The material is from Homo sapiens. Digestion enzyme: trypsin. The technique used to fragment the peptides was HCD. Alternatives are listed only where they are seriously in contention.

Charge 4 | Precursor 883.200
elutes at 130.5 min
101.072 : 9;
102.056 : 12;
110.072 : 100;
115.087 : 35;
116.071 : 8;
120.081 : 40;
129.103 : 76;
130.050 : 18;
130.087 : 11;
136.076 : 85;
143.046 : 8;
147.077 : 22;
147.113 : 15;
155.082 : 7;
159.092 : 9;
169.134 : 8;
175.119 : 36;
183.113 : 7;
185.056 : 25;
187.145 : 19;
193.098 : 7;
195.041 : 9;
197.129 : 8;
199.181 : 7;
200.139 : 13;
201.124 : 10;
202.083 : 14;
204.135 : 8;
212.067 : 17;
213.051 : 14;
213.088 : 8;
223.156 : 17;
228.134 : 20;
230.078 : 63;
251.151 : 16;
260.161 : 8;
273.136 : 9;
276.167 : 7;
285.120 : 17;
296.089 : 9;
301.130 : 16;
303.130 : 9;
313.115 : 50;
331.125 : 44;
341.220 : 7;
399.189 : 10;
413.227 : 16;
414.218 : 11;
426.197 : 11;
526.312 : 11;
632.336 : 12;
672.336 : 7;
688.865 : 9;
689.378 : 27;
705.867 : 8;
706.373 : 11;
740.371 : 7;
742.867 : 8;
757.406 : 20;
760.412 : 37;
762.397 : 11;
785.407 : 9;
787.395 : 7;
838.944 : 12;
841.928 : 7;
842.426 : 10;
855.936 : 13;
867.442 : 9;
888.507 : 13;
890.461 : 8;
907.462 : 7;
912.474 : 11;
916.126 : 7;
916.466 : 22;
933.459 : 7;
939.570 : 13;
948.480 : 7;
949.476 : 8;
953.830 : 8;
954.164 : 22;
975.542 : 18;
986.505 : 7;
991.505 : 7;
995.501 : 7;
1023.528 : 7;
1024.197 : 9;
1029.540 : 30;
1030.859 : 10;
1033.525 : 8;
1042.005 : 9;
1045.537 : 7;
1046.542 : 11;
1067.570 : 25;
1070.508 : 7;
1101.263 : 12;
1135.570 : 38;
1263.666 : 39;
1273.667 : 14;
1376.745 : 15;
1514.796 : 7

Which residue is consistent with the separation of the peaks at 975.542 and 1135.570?
Delta = 160.028; match: cysteine (C) with carbamidomethylation (residue mass 160.031).

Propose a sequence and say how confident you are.
DNTINLIHTFRDYLHYHIKC(+57.02)SKAYIHTR, near certain

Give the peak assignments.
110.072	immonium H
136.076	immonium Y
230.078	b2
313.115	b3-H2O
331.125	b3
120.081	immonium F
1263.666	y10
1135.570	y9
760.412	y6
175.119	y1
1029.540	y24³⁺
689.378	y5
954.164	y22³⁺+i
916.466	y21³⁺+i
757.406	y12²⁺
228.134	int IN
975.542	y8
212.067	b2-H2O
223.156	int IH-CO
301.130	int HY
251.151	int IH
413.227	y3
1376.745	y11
213.051	b2-NH3
202.083	a2
888.507	y7
200.139	int KA
838.944	y13²⁺
632.336	y10²⁺
426.197	b4-H2O
526.312	y4
414.218	int YLH
273.136	int HY-CO
303.130	a3
953.830	y22³⁺
916.126	y21³⁺
991.505	y23³⁺
907.462	y14²⁺
276.167	y2
341.220	int INL
1045.537	y16²⁺
672.336	y5-NH3

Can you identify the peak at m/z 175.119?
m/z 175.119 is assigned as y1, that is, the last residue (R), charge 1+.

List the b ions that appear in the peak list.
b2 and b3.